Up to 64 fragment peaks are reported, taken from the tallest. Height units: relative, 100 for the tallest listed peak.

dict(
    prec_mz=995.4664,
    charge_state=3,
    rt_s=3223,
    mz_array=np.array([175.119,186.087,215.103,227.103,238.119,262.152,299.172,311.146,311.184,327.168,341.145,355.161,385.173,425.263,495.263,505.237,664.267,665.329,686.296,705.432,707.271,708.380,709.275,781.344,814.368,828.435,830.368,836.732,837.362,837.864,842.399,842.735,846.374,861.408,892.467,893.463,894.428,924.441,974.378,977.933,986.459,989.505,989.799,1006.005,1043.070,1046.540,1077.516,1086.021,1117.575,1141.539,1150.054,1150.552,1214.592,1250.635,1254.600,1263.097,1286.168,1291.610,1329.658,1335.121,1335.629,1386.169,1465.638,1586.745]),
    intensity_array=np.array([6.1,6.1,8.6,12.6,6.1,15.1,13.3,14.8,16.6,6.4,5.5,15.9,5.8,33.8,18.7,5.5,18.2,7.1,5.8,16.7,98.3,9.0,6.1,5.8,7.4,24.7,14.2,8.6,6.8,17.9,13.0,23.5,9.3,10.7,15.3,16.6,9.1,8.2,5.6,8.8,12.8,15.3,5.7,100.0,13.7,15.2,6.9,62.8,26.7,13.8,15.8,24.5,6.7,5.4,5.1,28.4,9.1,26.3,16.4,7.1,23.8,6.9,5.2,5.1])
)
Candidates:
1) VDTSGPEQC[Carbamidomethyl]PEEGRLPDAGPPSPADHLR (near certain, 99%)
Modifications: carbamidomethylation on C9; Elemental formula: C124H194N38O46S; Precursor mass error: +1.5 ppm; Share of listed intensity explained: 53%; Order taken from the database: V1-D2, P6-E7, P10-E12, G13-L15, P16-D17, P21-S22, P23-D25, H26-L27
Peak assignments:
175.119: y1
215.103: b2
227.103: internal-PE
341.145: internal-PDAG
355.161: internal-PEQ
385.173: b4-H2O
425.263: y3
495.263: y9++
665.329: y13++
686.296: b7
708.380: y6
828.435: y16++
892.467: y8
893.463: y8 isotope
989.799: p-NH3+++
1006.005: y19++
1046.540: y10
1077.516: y20-NH3++
1086.021: y20++
1117.575: y11
1141.539: y21-NH3++
1150.054: y21++
1150.552: y21++ isotope
1263.097: y23++
1291.610: y24++
1329.658: y13
1335.121: y25++

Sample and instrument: The sample material stems from Lathyrus oleraceus. Recorded for this sample: material: chloroplast membrane fraction; extract: sucrose gradient membrane fraction, in-gel tryptic digest. Proteins were cut into peptides with trypsin. Acquisition was done on Orbitrap Eclipse.